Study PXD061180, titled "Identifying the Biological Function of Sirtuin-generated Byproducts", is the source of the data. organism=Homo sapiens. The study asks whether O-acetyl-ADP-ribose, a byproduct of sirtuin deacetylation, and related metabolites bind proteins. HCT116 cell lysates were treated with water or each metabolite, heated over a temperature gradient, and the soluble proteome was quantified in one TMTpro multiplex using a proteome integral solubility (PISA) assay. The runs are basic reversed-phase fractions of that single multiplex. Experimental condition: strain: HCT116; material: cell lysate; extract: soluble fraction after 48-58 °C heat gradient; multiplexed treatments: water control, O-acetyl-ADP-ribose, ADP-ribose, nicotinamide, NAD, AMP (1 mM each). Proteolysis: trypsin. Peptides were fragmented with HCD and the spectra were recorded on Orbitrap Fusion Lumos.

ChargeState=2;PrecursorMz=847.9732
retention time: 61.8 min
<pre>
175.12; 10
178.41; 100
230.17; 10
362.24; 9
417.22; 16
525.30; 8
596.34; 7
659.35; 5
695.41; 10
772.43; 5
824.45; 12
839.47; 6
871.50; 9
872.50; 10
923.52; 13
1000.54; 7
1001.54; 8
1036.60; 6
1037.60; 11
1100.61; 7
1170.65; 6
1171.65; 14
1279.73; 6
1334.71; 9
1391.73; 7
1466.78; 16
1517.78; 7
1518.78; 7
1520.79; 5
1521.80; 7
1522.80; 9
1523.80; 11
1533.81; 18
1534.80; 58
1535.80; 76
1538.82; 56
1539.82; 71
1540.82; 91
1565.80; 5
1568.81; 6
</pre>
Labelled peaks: y1 at 175.12, b1 at 362.24, y3 at 417.22, b2 at 525.30, b3 at 596.34, y5 at 659.35, b4 at 695.41, y6 at 772.43, b5 at 824.45, y7 at 871.50, b6 at 923.52, y8 at 1000.54, y8+i at 1001.54, b7 at 1036.60, y10 at 1170.65
Sequences that fit:
1. (+304.21)-GYAVEVLLEQNR (secure)
Modifications: a TMTpro tag on the N-terminus
Formula: C69[13C]7H124N18[15N]2O23
Theoretical neutral mass: 1693.9324 Da
Explained intensity: 17%
Protein's organism: Homo sapiens
Precursor neutral mass: 1693.932 Da
Order taken from the database: L8-E9, Q10-N11